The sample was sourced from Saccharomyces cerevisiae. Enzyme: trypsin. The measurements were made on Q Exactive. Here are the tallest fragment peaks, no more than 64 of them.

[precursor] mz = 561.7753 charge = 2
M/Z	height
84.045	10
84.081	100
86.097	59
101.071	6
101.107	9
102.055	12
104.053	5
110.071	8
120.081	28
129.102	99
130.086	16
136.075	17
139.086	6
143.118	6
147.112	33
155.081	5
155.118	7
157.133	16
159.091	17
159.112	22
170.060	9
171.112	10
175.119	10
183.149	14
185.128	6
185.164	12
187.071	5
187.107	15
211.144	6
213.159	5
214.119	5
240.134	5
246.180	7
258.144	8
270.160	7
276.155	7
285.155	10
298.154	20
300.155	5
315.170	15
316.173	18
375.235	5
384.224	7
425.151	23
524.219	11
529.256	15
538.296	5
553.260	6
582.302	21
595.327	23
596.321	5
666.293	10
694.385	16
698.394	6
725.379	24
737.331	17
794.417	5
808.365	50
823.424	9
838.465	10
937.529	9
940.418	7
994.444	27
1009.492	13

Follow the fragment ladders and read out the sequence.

Precursor (2+) at m/z 561.7753: neutral mass 1121.536 Da.

The y ions, taken from the C-terminus, build up from water plus a proton (19.018):
y1 147.112: +128.094 = K
y2 276.155: +129.043 = E
y3 425.151: +148.996 = C(+45.99)
y4 524.219: +99.068 = V
y6 666.293: +142.074 = tentatively A + A
y7 737.331: +71.038 = A
y8 808.365: +71.034 = A
y9 994.444: +186.079 = W
Remaining mass between the last y ion and MH+: 128.10 = K

Partial sequence: KWAA[142.074 Da]VC(mmts)EK.

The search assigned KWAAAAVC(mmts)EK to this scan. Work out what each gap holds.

142.074 Da is AA, whose residues add up to 142.074.
Calculated mass 1121.536 Da; observed 1121.536 Da.

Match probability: 0.99
Peak identities:
84.05 imm. E-H2O
84.08 imm. K-NH3
101.11 a1
102.06 imm. E
129.10 y1-H2O
130.09 y1-NH3
147.11 y1
159.09 imm. W
214.12 int. AAA
258.14 y2-H2O
276.16 y2
285.16 int. AAAA
298.15 b2-NH3
425.15 y3
524.22 y4
553.26 precursor-NH3 2+
582.30 b6-NH3
666.29 y6
698.39 b7
737.33 y7
808.37 y8
994.44 y9
Further peaks fit a co-eluting peptide: LGEEVGYSIR (2+), giving b2 171.11, y1 175.12, b3 300.16, y3 375.24, y4 538.30, y6 694.39, y7 823.42, y9 1009.49